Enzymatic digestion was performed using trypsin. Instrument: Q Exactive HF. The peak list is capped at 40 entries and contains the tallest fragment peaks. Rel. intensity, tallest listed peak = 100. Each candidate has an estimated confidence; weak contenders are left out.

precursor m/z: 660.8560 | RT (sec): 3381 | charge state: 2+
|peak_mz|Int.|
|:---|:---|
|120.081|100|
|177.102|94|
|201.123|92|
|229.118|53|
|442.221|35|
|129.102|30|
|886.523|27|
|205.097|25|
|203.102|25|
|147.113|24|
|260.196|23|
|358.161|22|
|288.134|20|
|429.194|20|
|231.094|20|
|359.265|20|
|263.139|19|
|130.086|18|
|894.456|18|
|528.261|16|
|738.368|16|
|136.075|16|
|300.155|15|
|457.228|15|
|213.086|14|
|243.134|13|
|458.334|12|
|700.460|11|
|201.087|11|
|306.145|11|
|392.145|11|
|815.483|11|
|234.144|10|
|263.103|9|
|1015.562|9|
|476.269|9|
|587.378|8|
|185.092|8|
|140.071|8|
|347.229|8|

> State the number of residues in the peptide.
It contains 12 residues.

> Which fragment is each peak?
120.081	Imm-F
129.102	y1-H2O
130.086	y1-NH3
147.113	y1
177.102	a2
201.087	internal-EA
201.123	internal-DL-CO
205.097	b2
229.118	internal-DL
243.134	internal-LE
260.196	y2
288.134	b3-H2O
300.155	internal-ADL
306.145	b3
358.161	internal-DLE
359.265	y3
457.228	internal-DLEV
458.334	y4
587.378	y5
700.460	y6
815.483	y7
886.523	y8
1015.562	y9

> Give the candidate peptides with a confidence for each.
GFTEADLEVVLK (prob. 0.99)

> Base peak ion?
The peak at m/z 120.081 is the ion Imm-F, which here means the immonium ion of phenylalanine.

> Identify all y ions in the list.
y1, y2, y3, y4, y5, y6, y7, y8 and y9.